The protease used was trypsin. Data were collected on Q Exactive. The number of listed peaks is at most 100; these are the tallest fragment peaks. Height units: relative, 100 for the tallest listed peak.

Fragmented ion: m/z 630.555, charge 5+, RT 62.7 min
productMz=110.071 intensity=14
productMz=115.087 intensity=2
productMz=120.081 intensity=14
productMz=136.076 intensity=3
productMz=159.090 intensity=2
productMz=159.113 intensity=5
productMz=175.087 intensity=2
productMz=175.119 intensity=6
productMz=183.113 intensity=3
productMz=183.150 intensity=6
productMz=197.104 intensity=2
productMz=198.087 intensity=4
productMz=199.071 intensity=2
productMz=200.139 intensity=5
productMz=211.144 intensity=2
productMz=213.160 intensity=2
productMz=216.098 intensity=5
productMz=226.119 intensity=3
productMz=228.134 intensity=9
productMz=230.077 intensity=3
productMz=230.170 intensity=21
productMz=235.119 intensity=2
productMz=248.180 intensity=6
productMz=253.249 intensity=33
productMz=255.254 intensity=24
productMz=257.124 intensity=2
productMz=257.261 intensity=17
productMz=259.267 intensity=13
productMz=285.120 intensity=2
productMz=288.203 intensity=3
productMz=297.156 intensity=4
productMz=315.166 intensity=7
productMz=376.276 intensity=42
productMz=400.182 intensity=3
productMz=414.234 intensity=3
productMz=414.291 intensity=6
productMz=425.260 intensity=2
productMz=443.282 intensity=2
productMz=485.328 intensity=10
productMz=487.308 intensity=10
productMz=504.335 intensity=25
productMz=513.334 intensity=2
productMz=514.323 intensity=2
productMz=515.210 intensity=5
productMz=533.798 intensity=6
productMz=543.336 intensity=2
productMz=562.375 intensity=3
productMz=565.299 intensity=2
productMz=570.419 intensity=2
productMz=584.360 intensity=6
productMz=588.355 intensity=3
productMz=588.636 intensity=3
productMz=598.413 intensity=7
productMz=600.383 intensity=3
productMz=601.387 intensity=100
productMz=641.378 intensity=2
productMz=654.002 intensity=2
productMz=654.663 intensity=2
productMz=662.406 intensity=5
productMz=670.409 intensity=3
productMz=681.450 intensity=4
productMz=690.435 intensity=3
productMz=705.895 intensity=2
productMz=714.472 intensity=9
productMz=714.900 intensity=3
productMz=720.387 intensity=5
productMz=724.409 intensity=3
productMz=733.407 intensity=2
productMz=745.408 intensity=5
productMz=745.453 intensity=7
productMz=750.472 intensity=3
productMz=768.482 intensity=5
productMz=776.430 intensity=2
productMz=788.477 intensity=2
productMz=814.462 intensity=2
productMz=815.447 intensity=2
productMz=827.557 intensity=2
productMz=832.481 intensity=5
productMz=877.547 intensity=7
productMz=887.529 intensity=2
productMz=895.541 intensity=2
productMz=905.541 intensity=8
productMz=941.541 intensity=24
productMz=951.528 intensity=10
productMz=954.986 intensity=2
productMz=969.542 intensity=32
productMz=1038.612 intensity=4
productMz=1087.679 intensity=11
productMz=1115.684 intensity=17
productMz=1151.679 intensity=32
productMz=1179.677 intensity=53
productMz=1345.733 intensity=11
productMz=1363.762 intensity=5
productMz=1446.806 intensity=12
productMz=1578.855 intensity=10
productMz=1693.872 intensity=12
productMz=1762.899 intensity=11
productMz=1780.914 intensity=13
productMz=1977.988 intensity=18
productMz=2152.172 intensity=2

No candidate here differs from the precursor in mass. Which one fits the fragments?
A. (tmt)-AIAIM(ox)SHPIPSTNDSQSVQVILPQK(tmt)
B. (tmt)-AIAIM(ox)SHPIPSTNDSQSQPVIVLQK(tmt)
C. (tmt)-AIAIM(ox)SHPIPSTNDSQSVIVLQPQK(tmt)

Choose A, (tmt)-AIAIM(ox)SHPIPSTNDSQSVQVILPQK(tmt). Count the b and y ions that match: 18 for A, 15 for B and 16 for C.

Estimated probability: 99%
Assigned peaks:
immonium H 110.071
PI-CO internal 183.150
TN-H2O internal 198.087
VQ-CO internal 200.139
PI internal 211.144
VI internal 213.160
TN internal 216.098
PQ internal 226.119
VQ internal 228.134
ND internal 230.077
intact tag 230.170
HP internal 235.119
QSV-H2O internal 297.156
QSV internal 315.166
y1 376.276
PSTN internal 400.182
SVQV internal 414.234
b2 414.291
b3 485.328
y2-NH3 487.308
y2 504.335
PSTND internal 515.210
b8++ 533.798
a4 570.419
y3-NH3 584.360
b4 598.413
y3 601.387
b5-CH4SO 681.450
y4 714.472
b5 745.453
b6-CH4SO 768.482
b6-H2O 814.462
y5 827.557
b6 832.481
b7-CH4SO 905.541
a7 941.541
b7-H2O 951.528
b16++ 954.986
b7 969.542
b9-CH4SO 1115.684
a9 1151.679
b9 1179.677
b11 1363.762
b12-H2O 1446.806
b13 1578.855
b14 1693.872
b15-H2O 1762.899
b15 1780.914
b17-H2O 1977.988